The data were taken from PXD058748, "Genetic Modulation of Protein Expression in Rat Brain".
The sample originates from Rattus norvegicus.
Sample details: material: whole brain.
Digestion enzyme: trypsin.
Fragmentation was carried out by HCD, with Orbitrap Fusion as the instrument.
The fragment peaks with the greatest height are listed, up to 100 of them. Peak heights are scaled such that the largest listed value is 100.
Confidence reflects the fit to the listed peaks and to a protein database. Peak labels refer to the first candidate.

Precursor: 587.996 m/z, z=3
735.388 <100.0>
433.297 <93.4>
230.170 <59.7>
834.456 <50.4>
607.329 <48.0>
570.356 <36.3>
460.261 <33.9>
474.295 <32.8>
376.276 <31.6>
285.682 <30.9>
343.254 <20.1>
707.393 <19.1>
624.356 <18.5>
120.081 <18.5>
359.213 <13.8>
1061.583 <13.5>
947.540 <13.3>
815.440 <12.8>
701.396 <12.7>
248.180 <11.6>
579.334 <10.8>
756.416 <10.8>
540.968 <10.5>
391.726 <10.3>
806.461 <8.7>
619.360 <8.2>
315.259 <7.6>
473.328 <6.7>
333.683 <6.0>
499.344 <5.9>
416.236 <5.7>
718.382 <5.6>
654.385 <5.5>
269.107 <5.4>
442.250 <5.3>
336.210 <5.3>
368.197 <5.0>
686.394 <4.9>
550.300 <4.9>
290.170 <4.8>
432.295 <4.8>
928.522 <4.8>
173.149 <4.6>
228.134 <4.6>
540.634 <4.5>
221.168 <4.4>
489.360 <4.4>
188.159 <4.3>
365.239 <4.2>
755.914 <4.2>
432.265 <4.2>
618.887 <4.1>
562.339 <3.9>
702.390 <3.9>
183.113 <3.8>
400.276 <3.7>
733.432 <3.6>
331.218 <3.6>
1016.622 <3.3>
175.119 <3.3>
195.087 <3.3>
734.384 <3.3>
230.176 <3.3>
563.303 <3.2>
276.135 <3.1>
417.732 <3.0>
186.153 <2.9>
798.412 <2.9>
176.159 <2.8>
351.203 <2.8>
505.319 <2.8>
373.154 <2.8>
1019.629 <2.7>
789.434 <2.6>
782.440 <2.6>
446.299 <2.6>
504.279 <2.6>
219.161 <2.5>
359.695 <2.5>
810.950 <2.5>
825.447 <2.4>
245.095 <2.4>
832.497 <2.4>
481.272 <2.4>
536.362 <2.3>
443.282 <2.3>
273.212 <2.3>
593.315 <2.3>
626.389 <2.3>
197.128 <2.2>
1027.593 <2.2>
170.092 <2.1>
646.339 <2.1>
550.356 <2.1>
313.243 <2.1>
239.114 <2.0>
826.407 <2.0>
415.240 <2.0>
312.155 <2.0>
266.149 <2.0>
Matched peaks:
376.276 y1 +K(+229.16)
433.297 y2 +G
570.356 y3 +H
285.682 y3++
701.396 y4 +M
351.203 y4++
815.440 y5 +N
928.522 y6 +L
1027.593 y7 +V
702.390 y10++ +TFQ
359.213 b1 +(+229.16)-E
460.261 b2 +T
607.329 b3 +F
735.388 b4 +Q
834.456 b5 +V
947.540 b6 +L
1061.583 b7 +N
798.412 y5-NH3
442.250 b2-H2O
331.218 a1
432.265 a2
579.334 a3
707.393 a4
806.461 a5
195.087 HG internal
228.134 QV internal
269.107 MH internal
276.135 FQ internal
120.081 imm(F)
230.170 tag ion
Proposed sequence: (+229.16)-ETFQVLNMHGK(+229.16), 0.99
PTMs: a TMT 6/10/11-plex tag on the N-terminus and a TMT 6/10/11-plex tag on K11
Formula: C73[13C]8H130N18[15N]2O21S
Theoretical neutral mass: 1760.9649 Da
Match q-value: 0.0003
Taxon: Rattus norvegicus
Residues whose order the peaks leave open: none